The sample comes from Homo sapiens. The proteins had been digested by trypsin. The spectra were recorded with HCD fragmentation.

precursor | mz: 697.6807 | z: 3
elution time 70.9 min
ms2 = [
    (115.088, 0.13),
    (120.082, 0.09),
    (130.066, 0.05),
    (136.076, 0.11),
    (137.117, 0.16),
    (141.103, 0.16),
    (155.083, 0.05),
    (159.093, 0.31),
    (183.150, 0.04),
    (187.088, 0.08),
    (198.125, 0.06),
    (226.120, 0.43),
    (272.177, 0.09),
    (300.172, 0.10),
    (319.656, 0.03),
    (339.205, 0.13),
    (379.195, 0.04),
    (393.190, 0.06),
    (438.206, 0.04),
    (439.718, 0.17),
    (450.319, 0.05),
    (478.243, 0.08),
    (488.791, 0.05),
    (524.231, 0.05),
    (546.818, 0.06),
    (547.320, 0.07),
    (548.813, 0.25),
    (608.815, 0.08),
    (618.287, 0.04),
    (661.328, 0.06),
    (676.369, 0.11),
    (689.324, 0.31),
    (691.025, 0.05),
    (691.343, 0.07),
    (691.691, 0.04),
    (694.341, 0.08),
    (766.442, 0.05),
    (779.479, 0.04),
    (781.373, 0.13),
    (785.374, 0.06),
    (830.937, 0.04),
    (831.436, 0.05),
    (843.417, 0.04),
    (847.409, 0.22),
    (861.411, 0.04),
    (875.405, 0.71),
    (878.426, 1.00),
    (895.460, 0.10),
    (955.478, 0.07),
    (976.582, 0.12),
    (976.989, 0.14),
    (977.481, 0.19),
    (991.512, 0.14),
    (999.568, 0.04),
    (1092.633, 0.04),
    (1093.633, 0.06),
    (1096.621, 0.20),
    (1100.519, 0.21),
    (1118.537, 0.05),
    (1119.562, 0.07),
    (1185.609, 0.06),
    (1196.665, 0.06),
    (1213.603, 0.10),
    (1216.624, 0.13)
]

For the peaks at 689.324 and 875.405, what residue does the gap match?
The observed gap, 186.081, agrees with the residue mass of tryptophan (W), 186.079.

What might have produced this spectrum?
RSTSEGAWPQLPSGLSMMR (confidence 99%)

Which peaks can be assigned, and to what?
imm W (159.093), int PQ-CO (198.125), int PQ (226.120), int PQL (339.205), b8²⁺ (438.206), y8²⁺ (439.718), y4 (524.231), y11²⁺ (608.815), b6 (618.287), a7 (661.328), b7 (689.324), y6 (694.341), y7 (781.373), a8 (847.409), b8 (875.405), y8 (878.426), y9 (991.512), b10 (1100.519), y10 (1119.562), a11 (1185.609), b11 (1213.603), y11 (1216.624)

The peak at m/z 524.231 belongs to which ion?
That peak, m/z 524.231, is y4: the last 4 residues (SMMR), charge 1+.

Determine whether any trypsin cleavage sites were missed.
Cleavage was missed after R1, for a total of 1.

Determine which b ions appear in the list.
b6, b7, b8, b10 and b11.

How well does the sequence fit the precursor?
Calculated m/z: 697.6752; error: +7.9 ppm.